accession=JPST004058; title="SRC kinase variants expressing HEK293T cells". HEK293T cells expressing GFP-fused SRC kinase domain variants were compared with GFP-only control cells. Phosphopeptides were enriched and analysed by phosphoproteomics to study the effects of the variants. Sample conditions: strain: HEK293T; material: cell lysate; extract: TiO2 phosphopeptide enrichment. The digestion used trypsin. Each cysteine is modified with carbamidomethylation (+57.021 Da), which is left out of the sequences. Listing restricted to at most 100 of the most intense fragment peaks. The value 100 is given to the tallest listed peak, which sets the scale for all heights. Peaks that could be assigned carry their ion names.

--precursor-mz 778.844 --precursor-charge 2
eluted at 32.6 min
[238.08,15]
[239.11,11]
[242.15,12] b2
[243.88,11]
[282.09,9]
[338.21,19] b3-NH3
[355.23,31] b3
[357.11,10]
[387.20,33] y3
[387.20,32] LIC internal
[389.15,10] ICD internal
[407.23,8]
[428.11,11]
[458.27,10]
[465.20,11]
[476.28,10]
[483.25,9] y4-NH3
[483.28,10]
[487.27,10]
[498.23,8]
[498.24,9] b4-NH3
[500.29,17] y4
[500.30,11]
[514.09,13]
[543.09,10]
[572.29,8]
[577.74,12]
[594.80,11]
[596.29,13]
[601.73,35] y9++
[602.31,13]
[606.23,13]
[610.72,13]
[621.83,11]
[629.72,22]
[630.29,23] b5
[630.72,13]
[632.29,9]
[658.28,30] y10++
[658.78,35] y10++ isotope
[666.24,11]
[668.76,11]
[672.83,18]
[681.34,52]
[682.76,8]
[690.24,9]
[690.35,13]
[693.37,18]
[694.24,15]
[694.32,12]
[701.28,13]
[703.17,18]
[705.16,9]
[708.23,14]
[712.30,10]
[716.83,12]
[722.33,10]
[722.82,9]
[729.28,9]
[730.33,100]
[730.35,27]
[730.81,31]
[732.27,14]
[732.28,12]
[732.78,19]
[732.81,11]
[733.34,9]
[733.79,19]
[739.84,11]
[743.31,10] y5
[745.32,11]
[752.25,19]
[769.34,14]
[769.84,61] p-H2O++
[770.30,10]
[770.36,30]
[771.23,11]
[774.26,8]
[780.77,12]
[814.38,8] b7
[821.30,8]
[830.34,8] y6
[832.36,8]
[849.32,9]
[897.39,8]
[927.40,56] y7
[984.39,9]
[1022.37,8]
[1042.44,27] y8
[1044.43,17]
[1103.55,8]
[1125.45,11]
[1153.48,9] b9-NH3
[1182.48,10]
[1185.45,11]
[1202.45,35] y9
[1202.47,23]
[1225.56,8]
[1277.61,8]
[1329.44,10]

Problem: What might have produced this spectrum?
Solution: QLICDPSY[Phospho]IPDR (almost certain, 99%)

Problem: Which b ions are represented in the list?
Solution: b2, b3, b5 and b7.

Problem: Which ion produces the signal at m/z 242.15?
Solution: The peak at m/z 242.15 belongs to b2, i.e. the first 2 residues (QL), charge 1+.